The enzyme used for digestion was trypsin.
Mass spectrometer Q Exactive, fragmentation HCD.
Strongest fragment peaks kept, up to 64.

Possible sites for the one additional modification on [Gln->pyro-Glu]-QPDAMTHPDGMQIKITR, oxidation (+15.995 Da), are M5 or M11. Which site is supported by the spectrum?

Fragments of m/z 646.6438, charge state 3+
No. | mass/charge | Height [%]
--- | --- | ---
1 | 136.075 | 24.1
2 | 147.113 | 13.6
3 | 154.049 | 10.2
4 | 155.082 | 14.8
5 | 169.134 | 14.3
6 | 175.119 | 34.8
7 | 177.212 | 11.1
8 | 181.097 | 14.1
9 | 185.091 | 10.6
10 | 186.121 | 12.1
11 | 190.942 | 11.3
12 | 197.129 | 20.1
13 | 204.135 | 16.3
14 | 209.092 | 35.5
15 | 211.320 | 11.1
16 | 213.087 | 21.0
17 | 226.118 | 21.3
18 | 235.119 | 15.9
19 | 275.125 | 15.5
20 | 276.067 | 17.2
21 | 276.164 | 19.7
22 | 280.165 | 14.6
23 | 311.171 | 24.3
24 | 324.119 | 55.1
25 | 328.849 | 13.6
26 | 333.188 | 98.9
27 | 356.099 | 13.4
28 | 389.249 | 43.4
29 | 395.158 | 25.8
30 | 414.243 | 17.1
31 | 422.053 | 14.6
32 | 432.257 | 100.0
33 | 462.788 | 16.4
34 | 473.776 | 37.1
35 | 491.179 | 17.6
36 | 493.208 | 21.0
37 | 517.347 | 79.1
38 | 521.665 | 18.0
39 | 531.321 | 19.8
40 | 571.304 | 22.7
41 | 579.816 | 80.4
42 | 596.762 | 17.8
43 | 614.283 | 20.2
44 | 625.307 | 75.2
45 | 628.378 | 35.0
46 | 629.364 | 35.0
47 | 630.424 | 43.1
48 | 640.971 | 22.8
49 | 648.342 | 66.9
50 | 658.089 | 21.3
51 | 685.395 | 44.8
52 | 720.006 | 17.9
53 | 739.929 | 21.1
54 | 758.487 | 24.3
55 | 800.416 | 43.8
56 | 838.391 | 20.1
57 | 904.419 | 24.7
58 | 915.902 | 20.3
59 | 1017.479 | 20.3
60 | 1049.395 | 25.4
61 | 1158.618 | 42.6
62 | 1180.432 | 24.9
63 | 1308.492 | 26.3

The site is M5: [Gln->pyro-Glu]-QPDAM[Oxidation]THPDGMQIKITR. y(10)++ at 579.816, y(11)++ at 648.342 and y(10)+ at 1158.618 can be matched with the modification on M5, but not with it on M11.

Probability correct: 0.99
Peaks accounted for: y(1)+ = 175.119 | y(2)+ = 276.164 | y(3)+ = 389.249 | y(4)+ = 517.347 | y(5)+ = 630.424 | y(6)+ = 758.487 | y(8)++ = 473.776 | y(10)+ = 1158.618 | y(10)++ = 579.816 | y(11)++ = 648.342 | b(2)+ = 209.092 | b(3)+ = 324.119 | b(4)+ = 395.158 | b(10)+ = 1049.395 | b(11)+ = 1180.432 | b(12)+ = 1308.492 | y(3)-H2O++ = 186.121 | y(10)-NH3++ = 571.304 | a(2)+ = 181.097 | precursor-CH4SO+++ = 625.307 | precursor-NH3+++ = 640.971 | int PD-CO = 185.091 | int PD = 213.087 | int HP = 235.119